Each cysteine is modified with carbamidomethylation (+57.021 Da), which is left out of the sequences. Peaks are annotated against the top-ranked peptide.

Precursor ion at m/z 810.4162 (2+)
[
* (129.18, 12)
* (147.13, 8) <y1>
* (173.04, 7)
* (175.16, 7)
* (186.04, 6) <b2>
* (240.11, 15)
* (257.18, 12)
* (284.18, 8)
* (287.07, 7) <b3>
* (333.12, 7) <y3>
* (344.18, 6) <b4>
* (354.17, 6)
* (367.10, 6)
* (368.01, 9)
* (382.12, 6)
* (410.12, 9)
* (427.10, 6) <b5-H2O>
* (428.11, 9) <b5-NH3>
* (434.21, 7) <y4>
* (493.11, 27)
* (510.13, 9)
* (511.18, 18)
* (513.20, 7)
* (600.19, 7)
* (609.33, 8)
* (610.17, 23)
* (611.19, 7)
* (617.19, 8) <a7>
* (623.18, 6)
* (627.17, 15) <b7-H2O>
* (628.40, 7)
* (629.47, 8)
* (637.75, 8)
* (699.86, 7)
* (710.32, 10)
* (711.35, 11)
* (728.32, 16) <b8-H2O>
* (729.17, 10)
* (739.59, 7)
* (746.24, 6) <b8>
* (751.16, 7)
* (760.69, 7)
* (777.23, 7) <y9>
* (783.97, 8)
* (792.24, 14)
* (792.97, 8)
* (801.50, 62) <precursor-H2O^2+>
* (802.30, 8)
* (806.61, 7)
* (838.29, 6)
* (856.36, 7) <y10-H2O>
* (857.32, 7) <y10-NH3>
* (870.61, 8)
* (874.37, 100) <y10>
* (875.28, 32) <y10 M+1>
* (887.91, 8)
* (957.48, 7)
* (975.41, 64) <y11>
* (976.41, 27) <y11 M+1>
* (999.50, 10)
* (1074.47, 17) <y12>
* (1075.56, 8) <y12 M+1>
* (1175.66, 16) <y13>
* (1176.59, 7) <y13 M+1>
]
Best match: QGTGTTVTPGGSAATSVK (prob. 99%)
Error: +1.0 ppm
Explained intensity: 55%
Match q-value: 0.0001
Measured neutral mass: 1618.818 Da

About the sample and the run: Species in the dataset: Drosophila melanogaster and Homo sapiens. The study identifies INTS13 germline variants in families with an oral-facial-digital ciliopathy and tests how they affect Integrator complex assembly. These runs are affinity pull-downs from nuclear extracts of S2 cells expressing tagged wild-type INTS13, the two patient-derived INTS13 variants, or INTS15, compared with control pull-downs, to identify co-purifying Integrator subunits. Sample details: strain: S2. The peptides result from digestion with trypsin. The measurements were made on Orbitrap Fusion. Fragments were measured at unit resolution, so match them within 0.5 m/z.